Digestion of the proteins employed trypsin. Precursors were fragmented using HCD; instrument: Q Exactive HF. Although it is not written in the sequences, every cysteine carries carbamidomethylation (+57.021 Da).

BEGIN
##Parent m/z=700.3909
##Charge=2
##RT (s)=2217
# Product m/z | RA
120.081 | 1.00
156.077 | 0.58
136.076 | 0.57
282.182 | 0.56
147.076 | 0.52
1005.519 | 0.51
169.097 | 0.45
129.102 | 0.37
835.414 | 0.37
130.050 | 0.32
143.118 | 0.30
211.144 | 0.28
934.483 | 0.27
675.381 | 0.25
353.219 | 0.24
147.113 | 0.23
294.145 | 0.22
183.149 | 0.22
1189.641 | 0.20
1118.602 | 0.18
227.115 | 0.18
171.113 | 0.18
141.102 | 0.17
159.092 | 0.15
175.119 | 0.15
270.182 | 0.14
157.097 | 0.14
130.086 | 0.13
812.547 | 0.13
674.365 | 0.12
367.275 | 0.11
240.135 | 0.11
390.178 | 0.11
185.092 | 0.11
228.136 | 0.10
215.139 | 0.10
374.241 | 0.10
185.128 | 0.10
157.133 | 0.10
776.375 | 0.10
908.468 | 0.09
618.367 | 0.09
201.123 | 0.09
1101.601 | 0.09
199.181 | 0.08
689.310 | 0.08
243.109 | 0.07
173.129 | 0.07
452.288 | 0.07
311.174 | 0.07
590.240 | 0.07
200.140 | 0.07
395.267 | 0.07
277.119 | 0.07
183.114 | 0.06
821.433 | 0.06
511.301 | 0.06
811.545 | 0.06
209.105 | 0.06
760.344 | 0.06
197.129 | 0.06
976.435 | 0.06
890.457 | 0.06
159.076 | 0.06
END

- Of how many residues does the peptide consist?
  The peptide is 14 residues long.

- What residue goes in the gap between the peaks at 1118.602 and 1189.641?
  Between the peaks lies a gap of 71.039, matching alanine (A), for which the residue mass is 71.037.

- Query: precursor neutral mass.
  1398.767 Da, where the mass equals 2 times (m/z − 1.00728).

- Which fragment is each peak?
  y1 147.113 | y4 374.241 | y6 618.367 | y7 675.381 | y8 835.414 | y9 934.483 | y10 1005.519 | y11 1118.602 | y12 1189.641 | b2 211.144 | b3 282.182 | b4 395.267 | y1-H2O 129.102 | y1-NH3 130.086 | a2 183.149 | internal GAV 228.136 | internal PAIA 353.219 | internal PAIAV 452.288 | imm F 120.081

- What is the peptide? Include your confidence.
  LPAIAVCGPFGAVK
How sure: confident, 99%